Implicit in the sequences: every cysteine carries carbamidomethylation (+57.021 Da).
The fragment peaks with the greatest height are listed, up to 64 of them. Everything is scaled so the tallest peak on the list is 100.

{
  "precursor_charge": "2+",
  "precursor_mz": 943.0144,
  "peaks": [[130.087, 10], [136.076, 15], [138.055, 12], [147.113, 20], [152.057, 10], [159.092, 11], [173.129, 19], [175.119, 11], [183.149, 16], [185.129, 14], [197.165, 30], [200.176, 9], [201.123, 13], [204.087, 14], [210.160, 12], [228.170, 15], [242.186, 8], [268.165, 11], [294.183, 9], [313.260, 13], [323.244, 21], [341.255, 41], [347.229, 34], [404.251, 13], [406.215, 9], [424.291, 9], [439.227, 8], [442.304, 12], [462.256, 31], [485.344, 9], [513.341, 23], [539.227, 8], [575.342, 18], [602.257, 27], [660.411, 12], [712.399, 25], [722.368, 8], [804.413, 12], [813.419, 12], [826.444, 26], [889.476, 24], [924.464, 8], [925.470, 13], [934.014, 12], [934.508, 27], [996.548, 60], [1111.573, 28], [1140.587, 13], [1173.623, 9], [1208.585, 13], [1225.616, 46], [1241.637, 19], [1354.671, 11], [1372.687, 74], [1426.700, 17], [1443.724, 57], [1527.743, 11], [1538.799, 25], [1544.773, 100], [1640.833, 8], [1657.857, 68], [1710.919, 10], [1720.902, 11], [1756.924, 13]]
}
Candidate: KVITAFNDGLNHLDSLK [99%]
Formula: C84H137N23O26
Precursor error: +2.0 ppm
Intensity explained: 78%
Backbone bonds with an ion: 15 of 16
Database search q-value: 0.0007
Interpreted peaks: 147.113 y1, 347.229 y3, 462.256 y4, 575.342 y5, 712.399 y6, 826.444 y7, 996.548 y9, 1111.573 y10, 1225.616 y11, 1372.687 y12, 1443.724 y13, 722.368 y13++, 1544.773 y14, 1657.857 y15, 1756.924 y16, 228.170 b2, 341.255 b3, 442.304 b4, 513.341 b5, 660.411 b6, 889.476 b8, 1173.623 b11, 1538.799 b14, 813.419 b15++, 130.087 y1-NH3, 242.186 y2-H2O, 1208.585 y11-NH3, 1354.671 y12-H2O, 1426.700 y13-NH3, 1527.743 y14-NH3, 1640.833 y15-NH3, 210.160 b2-H2O, 323.244 b3-H2O, 424.291 b4-H2O, 804.413 b15-H2O++, 1720.902 b16-H2O, 200.176 a2, 313.260 a3, 485.344 a5, 934.014 parent-H2O++, 934.508 parent-NH3++, 173.129 internal SL-CO, 201.123 internal SL

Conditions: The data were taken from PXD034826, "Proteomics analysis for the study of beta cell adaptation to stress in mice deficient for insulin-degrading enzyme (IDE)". The origin of the sample is Mus musculus. Experimental condition: strain: NOD; material: pancreatic islets. Digestion enzyme: trypsin. These spectra were measured on timsTOF. Processing: isotope clusters collapsed and converted to charge 1; other peaks left as measured.